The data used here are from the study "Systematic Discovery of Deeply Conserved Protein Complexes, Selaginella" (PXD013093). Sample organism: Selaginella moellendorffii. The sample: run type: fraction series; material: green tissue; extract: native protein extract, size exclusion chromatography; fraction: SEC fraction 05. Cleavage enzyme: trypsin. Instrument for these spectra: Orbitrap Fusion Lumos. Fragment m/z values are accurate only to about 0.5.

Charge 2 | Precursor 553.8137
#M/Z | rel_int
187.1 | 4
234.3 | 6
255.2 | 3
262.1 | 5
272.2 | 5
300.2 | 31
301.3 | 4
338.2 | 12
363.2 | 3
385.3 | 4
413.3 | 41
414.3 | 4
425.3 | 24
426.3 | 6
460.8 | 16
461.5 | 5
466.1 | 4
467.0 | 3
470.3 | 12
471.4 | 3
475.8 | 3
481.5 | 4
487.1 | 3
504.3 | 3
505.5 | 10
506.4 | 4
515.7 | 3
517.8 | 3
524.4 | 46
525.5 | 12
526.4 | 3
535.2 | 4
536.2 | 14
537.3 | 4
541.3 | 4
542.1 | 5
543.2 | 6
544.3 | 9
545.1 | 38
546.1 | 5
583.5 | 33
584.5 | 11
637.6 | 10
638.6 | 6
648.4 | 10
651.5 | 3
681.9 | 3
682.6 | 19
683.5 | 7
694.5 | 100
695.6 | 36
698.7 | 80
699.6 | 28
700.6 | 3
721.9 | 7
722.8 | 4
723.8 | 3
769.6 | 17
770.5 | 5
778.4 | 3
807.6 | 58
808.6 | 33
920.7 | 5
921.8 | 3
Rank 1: DALLGIVSYR, probability 0.99
Modified residues: none
Molecular formula: C50H83N13O15
Monoisotopic mass: 1105.6132 Da
Mass error: -0.3 ppm
Explained intensity: 69%
Bond coverage: 7 of 9
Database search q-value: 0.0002
Precursor neutral mass: 1105.613 Da
Assignments: a3 272.2, b3 300.2, y2 338.2, a4 385.3, b4 413.3, b4 isotope 414.3, y3 425.3, y3 isotope 426.3, y8 2+ 460.8, b5 470.3, b5 isotope 471.4, y4 524.4, y4 isotope 525.5, p-H2O 2+ 545.1, b6 583.5, b6 isotope 584.5, y5 637.6, y5 isotope 638.6, b7 682.6, b7 isotope 683.5, y6 694.5, y6 isotope 695.6, b8 769.6, b8 isotope 770.5, y7 807.6, y7 isotope 808.6, y8 920.7, y8 isotope 921.8